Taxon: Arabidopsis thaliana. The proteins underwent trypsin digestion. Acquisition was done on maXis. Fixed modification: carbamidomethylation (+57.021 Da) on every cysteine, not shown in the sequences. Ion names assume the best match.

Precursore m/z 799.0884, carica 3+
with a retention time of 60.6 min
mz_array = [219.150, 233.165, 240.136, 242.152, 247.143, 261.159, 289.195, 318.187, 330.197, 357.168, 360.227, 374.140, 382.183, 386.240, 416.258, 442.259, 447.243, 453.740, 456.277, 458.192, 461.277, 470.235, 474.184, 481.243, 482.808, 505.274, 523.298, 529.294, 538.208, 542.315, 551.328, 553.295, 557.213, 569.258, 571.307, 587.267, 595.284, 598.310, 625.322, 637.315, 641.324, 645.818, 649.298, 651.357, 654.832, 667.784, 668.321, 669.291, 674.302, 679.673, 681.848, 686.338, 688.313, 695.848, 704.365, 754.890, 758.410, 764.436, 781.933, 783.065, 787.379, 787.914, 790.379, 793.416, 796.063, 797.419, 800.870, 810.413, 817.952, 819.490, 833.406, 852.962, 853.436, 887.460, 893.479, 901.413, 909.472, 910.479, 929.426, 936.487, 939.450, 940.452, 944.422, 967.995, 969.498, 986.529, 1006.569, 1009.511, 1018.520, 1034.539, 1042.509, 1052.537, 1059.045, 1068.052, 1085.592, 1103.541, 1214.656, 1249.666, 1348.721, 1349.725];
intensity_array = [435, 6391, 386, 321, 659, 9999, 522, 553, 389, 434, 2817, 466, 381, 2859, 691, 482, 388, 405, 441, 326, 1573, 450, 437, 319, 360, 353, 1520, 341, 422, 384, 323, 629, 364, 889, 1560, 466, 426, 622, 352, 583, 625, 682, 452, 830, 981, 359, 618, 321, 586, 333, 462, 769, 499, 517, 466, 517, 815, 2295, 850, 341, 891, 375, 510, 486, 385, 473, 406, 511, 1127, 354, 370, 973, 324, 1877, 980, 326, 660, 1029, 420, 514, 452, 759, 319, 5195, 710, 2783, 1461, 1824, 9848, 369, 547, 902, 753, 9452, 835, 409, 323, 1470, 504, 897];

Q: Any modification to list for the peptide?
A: Yes. Reportable: deamidation on N5.

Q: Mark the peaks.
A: 386.240 [y4]; 523.298 [y5]; 651.357 [y6]; 764.436 [y7]; 893.479 [y8]; 447.243 [y8^2]; 1006.569 [y9]; 1249.666 [y11]; 625.322 [y11^2]; 1348.721 [y12]; 781.933 [y14^2]; 852.962 [y16^2]; 910.479 [y17^2]; 967.995 [y18^2]; 1018.520 [y19^2]; 1068.052 [y20^2]; 261.159 [b2]; 360.227 [b3]; 461.277 [b4]; 833.406 [b8]; 1009.511 [y19-H2O^2]; 1059.045 [y20-H2O^2]; 674.302 [b6-NH3]; 233.165 [a2]; 793.416 [precursor-NH3^3]; 219.150 [FV-CO internal]; 240.136 [PAA internal]; 247.143 [FV internal]

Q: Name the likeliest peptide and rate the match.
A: LFVTN(+0.98)DAATIVNELEIQHPAAK
Confidence in the match: high, 99%
Could also be: none

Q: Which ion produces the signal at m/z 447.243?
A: Ion y8^2 is the peak at m/z 447.243: the last 8 residues (EIQHPAAK), charge 2+.

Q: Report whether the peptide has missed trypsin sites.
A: No site was missed.